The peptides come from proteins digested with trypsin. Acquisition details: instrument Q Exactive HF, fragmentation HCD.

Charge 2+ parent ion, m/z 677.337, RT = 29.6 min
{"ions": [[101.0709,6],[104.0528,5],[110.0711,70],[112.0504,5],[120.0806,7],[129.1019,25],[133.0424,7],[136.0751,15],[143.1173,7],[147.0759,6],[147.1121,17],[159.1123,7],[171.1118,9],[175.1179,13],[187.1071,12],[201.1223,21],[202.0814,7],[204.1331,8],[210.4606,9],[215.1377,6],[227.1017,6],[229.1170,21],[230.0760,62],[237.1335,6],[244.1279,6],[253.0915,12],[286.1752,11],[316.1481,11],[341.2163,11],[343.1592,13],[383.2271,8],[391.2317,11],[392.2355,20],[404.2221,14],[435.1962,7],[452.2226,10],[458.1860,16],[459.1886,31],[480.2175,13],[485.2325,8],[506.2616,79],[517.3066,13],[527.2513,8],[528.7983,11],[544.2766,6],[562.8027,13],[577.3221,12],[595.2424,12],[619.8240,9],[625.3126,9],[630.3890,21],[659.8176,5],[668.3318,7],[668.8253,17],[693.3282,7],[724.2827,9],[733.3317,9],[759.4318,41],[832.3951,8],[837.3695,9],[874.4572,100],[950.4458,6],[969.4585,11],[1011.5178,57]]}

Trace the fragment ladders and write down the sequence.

The precursor at m/z 677.337, charge 2+, has a neutral mass of 1352.659 Da.

Stepping through the y ions from the C-terminus, beginning from water plus a proton (19.018):
y1 175.1179: +156.1001 = R
y3 404.2221: +229.1042 = a mass that would fit Q + T
y4 517.3066: +113.0845 = L/I
y5 630.3890: +113.0824 = L/I
y6 759.4318: +129.0428 = E
y7 874.4572: +115.0254 = D
y8 1011.5178: +137.0606 = H
What is left from the last y ion to MH+: 342.15 = a gap, not read here

Starting from a proton (1.007), the b series reads from the N-terminus:
b2 230.0760: +229.0687 = a mass that would fit D + N
b3 343.1592: +113.0832 = L/I
b4 480.2175: +137.0583 = H
b5 595.2424: +115.0249 = D
b6 724.2827: +129.0403 = E
b7 837.3695: +113.0868 = L/I
b8 950.4458: +113.0763 = L/I
Remainder from the last b ion to MH+ minus water: 385.21 = a gap, not read here

Together the steps give <229.0687>LHDELL<229.1042>R, with each open stretch written as its mass. I and L are not distinguished.

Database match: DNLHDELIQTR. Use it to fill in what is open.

The gap of 229.0687 is DN, calculated 229.070.
The gap of 229.1042 is QT, calculated 229.106.
Calculated mass 1352.668 Da; observed 1352.659 Da.

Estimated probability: 0.99
Interpreted peaks: [(101.0709, "imm. Q"), (110.0711, "imm. H"), (175.1179, "y1"), (202.0814, "a2"), (230.0760, "b2"), (253.0915, "int. HD"), (343.1592, "b3"), (404.2221, "y3"), (452.2226, "a4"), (480.2175, "b4"), (506.2616, "y8²⁺"), (517.3066, "y4"), (562.8027, "y9²⁺"), (595.2424, "b5"), (619.8240, "y10²⁺"), (630.3890, "y5"), (668.3318, "precursor-H2O²⁺"), (668.8253, "precursor-NH3²⁺"), (724.2827, "b6"), (759.4318, "y6"), (837.3695, "b7"), (874.4572, "y7"), (950.4458, "b8"), (1011.5178, "y8")]